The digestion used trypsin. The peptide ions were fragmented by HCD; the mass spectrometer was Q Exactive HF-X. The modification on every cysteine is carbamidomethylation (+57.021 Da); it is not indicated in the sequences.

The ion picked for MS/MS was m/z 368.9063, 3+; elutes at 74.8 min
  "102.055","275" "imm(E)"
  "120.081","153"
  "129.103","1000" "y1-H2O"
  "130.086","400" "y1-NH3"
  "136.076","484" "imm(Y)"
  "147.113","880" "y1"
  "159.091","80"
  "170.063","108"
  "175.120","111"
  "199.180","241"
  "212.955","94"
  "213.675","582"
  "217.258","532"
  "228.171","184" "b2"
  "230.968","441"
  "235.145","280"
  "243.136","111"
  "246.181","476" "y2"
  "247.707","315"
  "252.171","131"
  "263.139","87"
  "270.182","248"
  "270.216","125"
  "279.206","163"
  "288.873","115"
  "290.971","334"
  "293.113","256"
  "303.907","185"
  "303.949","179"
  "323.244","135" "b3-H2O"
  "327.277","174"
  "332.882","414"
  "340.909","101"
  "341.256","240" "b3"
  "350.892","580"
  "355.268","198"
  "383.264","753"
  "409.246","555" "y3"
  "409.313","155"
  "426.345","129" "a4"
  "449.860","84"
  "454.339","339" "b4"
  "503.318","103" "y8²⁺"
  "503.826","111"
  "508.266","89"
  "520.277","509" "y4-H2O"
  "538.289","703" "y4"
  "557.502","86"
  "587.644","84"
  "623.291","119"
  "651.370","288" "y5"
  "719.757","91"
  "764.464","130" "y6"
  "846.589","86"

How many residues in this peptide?
Peptide length = 9 residues.

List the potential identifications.
VKLILEYVK (near certain)

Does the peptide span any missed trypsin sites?
Missed cleavage count: 1; located after K2.